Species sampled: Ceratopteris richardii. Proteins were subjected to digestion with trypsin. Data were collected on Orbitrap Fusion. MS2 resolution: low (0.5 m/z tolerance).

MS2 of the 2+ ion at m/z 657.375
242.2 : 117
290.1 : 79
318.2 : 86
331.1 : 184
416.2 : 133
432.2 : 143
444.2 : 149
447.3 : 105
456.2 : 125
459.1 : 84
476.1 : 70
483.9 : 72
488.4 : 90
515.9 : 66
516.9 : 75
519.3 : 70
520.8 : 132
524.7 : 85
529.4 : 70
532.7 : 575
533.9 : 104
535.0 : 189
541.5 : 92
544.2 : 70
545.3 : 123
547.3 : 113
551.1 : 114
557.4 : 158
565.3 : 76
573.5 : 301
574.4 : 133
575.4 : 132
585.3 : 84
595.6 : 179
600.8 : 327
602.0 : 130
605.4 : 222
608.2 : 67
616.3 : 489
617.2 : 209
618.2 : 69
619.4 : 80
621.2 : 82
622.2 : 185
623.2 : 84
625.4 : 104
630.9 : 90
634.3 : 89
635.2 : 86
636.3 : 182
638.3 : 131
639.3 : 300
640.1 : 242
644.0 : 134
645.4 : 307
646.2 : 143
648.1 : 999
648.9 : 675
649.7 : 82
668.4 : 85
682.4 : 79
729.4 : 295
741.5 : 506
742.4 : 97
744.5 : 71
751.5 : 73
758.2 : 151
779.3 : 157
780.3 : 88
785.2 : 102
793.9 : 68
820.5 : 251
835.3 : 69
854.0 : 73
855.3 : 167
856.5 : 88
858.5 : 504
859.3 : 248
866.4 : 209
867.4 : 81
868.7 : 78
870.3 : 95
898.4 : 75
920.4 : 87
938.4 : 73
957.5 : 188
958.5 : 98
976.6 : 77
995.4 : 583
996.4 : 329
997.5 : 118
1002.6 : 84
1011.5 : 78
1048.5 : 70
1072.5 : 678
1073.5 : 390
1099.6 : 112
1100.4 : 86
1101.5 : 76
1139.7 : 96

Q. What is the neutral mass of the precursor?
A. 1312.735 Da, the result of (m/z minus 1.00728) times 2.

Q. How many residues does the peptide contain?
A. Length: 11 residues.

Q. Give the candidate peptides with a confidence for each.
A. LKDVEAEILQR
Estimated probability: 99%

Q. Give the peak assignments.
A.
m/z 648.1: precursor-H2O++
m/z 1072.5: y9+
m/z 858.5: y7+
m/z 1073.5: y9+ 13C
m/z 600.8: y10++
m/z 729.4: y6+
m/z 859.3: y7+ 13C
m/z 957.5: y8+
m/z 416.2: y3+
m/z 638.3: b6-H2O+
m/z 456.2: b4+
m/z 242.2: b2+
m/z 785.2: b7+
m/z 958.5: y8+ 13C
m/z 1139.7: b10+
m/z 585.3: b5+
m/z 1011.5: b9+
m/z 898.4: b8+
m/z 529.4: y4+

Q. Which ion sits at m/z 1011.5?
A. The annotation at m/z 1011.5 is b9+, which stands for the first 9 residues (LKDVEAEIL), charge 1+.

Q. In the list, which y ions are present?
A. y3, y4, y6, y7, y8, y9 and y10.

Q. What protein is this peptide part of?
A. Lipoxygenase (KP509_04G085100, A0A8T2UYV8), residues 895 to 905.